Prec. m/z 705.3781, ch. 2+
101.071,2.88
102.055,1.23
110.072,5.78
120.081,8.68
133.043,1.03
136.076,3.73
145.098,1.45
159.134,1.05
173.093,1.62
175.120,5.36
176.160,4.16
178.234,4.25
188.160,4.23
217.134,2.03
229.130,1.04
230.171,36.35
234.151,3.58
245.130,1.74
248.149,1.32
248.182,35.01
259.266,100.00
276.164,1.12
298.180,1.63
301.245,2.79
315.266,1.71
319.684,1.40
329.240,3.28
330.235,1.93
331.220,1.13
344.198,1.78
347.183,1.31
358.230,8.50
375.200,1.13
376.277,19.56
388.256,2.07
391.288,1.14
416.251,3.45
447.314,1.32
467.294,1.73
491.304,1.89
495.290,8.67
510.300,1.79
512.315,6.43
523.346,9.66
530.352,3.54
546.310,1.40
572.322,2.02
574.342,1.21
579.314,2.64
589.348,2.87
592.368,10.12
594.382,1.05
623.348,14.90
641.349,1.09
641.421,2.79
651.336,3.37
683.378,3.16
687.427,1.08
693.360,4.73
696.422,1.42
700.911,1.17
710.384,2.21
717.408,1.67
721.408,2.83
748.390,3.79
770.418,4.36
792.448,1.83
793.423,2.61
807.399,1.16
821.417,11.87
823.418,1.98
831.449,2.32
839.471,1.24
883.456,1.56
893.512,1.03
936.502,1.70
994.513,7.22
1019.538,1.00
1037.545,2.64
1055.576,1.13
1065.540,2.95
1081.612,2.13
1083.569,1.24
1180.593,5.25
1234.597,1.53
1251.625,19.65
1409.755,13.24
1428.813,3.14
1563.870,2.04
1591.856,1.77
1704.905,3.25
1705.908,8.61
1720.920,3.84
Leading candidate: [TMT6plex]-WYNQPFVAR, probability 0.85 or none of these, probability 0.15
Elemental formula: C65[13C]4H97N16[15N]O15
Calculated monoisotopic mass: 1408.7455 Da
Precursor error: -2.7 ppm
Explained intensity: 24%
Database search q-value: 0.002
From protein: Cell wall hydrolase CwlJ (cwlJ, P42249)
Protein positions: 113-121
Measured neutral mass: 1408.742 Da
Cleavage: one end was not made by the enzyme
Order taken from the database: P5-F6, V7-A8
Annotation:
230.171,intact tag
1409.755,precursor+
821.417,b4+
120.081,imm. F
994.513,y8+
175.120,y1+
693.360,b3+
136.076,imm. Y
416.251,b1+
1065.540,b6+
101.071,imm. Q
589.348,y5+
1037.545,a6+
579.314,b2+
793.423,a4+
831.449,y7+
388.256,a1+
572.322,y5-NH3+
717.408,y6+
229.130,y2-NH3+

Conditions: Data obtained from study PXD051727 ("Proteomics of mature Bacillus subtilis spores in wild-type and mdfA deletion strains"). organism=Bacillus subtilis PY79. Sample conditions: strain: PY79; material: mature spores; extract: high pH reversed-phase peptide fraction; fraction: 7. The protease used was trypsin. Instrument used: Orbitrap Fusion.